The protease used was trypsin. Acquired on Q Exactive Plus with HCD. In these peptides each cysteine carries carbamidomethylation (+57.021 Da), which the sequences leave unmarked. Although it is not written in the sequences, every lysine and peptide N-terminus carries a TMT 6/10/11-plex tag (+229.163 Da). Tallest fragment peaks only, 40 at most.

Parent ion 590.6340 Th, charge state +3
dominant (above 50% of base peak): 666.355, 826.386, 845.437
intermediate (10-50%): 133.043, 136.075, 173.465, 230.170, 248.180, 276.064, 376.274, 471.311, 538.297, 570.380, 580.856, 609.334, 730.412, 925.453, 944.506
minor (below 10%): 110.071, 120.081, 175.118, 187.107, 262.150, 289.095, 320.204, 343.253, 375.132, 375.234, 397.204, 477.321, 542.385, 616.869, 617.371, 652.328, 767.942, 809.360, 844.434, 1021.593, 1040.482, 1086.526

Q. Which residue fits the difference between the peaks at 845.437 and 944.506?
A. Between the peaks lies a gap of 99.069, matching valine (V), for which the residue mass is 99.068.

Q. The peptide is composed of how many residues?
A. A total of 13 residues.

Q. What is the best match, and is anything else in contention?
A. LQVCDVCGAYLSR
Reliability: 99%
Also possible: none in contention

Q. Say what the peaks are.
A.
immonium C(cam) 133.04
immonium Y 136.08
y1 175.12
cleaved tag 230.17
y2 262.15
CD internal 276.06
CGA internal 289.10
b1 343.25
VCD internal 375.13
y3 375.23
b2 471.31
y4 538.30
a3 542.39
b3 570.38
y5 609.33
y6 666.36
b4 730.41
y7-NH3 809.36
y7 826.39
b5 845.44
y8 925.45
b6 944.51
y9 1040.48
b7-H2O 1086.53

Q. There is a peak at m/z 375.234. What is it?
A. The peak at m/z 375.234 is y3: the last 3 residues (LSR), charge 1+.

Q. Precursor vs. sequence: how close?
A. The theoretical m/z is 590.6340, which gives an error of -0.1 ppm.

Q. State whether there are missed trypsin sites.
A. It has none.